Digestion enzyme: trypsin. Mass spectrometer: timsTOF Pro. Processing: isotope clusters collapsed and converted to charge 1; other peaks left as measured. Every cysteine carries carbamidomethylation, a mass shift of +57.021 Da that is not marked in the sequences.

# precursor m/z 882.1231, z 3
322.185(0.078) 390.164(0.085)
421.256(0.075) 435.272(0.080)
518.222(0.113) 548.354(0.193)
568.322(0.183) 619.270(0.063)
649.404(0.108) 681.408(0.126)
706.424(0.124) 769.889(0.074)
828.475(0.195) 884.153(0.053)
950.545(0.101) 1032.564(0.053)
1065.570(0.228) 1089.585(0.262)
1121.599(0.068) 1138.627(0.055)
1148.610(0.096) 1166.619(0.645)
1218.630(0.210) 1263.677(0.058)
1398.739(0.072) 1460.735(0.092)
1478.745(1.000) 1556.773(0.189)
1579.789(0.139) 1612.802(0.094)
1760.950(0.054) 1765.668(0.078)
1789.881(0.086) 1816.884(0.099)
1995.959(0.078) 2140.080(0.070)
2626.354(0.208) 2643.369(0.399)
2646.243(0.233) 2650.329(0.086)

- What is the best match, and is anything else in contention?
  IHALITGPFDTPYEGGFFLFVFR (almost certain, 99%)

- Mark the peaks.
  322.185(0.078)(b3+) 390.164(0.085)(PYE internal)
421.256(0.075)(y3+) 435.272(0.080)(b4+)
518.222(0.113)(?) 548.354(0.193)(b5+)
568.322(0.183)(y4+) 619.270(0.063)(?)
649.404(0.108)(b6+) 681.408(0.126)(y5+)
706.424(0.124)(b7+) 769.889(0.074)(?)
828.475(0.195)(y6+) 884.153(0.053)(?)
950.545(0.101)(b9+) 1032.564(0.053)(y8+)
1065.570(0.228)(b10+) 1089.585(0.262)(y9+)
1121.599(0.068)(?) 1138.627(0.055)(a11+)
1148.610(0.096)(b11-H2O+) 1166.619(0.645)(b11+)
1218.630(0.210)(y10+) 1263.677(0.058)(b12+)
1398.739(0.072)(?) 1460.735(0.092)(y12-H2O+)
1478.745(1.000)(y12+) 1556.773(0.189)(?)
1579.789(0.139)(y13+) 1612.802(0.094)(b15+)
1760.950(0.054)(?) 1765.668(0.078)(?)
1789.881(0.086)(?) 1816.884(0.099)(b17+)
1995.959(0.078)(y17+) 2140.080(0.070)(?)
2626.354(0.208)(?) 2643.369(0.399)(?)
2646.243(0.233)(?) 2650.329(0.086)(?)

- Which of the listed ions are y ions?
  y3, y4, y5, y6, y8, y9, y10, y12, y13 and y17.

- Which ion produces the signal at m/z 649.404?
  The ion b6+ gives the peak at m/z 649.404; it corresponds to the first 6 residues (IHALIT), charge 1+.

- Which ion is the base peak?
  m/z 1478.745 is identified as y12+, representing the last 12 residues (PYEGGFFLFVFR), charge 1+.

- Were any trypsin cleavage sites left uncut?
  There are none.